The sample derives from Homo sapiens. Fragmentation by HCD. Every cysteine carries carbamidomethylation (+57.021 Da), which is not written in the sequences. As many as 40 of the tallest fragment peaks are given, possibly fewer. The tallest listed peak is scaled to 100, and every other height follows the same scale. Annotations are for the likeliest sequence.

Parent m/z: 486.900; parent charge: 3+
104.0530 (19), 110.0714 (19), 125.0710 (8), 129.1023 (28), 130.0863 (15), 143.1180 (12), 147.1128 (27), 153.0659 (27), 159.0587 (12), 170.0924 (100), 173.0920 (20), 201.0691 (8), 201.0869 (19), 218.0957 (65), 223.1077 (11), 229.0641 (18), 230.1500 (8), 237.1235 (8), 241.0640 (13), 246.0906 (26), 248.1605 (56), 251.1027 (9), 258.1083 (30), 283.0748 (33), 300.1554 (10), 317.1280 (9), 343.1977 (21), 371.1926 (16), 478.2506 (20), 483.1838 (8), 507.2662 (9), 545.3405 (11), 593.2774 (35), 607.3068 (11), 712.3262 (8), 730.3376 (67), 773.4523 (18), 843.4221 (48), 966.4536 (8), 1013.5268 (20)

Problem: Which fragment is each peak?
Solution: y1 +K 147.1128 | y2 +T 248.1605 | y4 +TE 478.2506 | y5 +D 593.2774 | y6 +H 730.3376 | y7 +I 843.4221 | y9 +GI 1013.5268 | y9(2+) 507.2662 | y11(2+) +AE 607.3068 | b2 +NM 246.0906 | b3 +A 317.1280 | y1-18 129.1023 | y1-17 130.0863 | y2-18 230.1500 | b2-17 229.0641 | a2 218.0957 | int(AE-28) 173.0920 | int(AE) 201.0869 | int(AEG) 258.1083 | int(EGI) 300.1554 | int(AEGI) 371.1926 | int(HDTE) 483.1838 | imm M 104.0530 | imm H 110.0714

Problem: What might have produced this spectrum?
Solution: NMAEGIIHDTETK
Estimated probability: 0.99

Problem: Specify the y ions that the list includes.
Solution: y1, y2, y4, y5, y6, y7, y9 and y11.

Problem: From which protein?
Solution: Stress-70 protein, mitochondrial (HSPA9, P38646), residues 583 to 595.

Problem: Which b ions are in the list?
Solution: b2 and b3.